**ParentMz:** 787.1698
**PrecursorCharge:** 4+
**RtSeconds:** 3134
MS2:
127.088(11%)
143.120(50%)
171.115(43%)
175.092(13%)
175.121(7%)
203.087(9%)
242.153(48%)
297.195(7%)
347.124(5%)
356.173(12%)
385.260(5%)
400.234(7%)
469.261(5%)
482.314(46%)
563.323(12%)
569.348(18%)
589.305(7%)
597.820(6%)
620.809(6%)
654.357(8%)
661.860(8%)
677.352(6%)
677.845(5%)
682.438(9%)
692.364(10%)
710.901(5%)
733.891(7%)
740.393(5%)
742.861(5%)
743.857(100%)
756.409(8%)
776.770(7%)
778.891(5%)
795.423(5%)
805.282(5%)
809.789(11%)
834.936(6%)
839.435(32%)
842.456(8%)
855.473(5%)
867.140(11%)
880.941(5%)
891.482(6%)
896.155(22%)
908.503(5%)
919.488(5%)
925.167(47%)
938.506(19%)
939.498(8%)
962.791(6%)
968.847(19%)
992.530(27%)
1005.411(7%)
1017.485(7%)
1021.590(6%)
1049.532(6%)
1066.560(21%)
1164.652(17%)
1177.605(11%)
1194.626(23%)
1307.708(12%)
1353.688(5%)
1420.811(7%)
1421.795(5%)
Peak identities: [(143.120, "a2"), (171.115, "b2"), (175.092, "AM-CO internal"), (203.087, "AM internal"), (242.153, "b3"), (347.124, "SSGD internal"), (563.323, "y6"), (589.305, "y11-NH3(2+)"), (597.820, "y11(2+)"), (654.357, "y12(2+)"), (692.364, "y7"), (710.901, "y13(2+)"), (776.770, "y23(3+)"), (809.789, "y24(3+)"), (839.435, "y8"), (867.140, "y26(3+)"), (896.155, "y27(3+)"), (925.167, "y28(3+)"), (938.506, "y9"), (968.847, "y29(3+)"), (992.530, "y30(3+)"), (1049.532, "y10-NH3"), (1066.560, "y10"), (1164.652, "y23(2+)"), (1177.605, "y11-NH3"), (1194.626, "y11"), (1307.708, "y12"), (1420.811, "y13")]
Candidate peptides:
1. AVAMSSGDVPGARGAVEGILIQQVFESGGSKK (90%)
Modifications: none; Monoisotopic mass: 3144.6237 Da; Precursor error: +8.4 ppm; Backbone bonds with an ion: 15 of 31

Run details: This sample is of Homo sapiens origin. Proteins were subjected to digestion with trypsin. MS/MS fragmentation: HCD.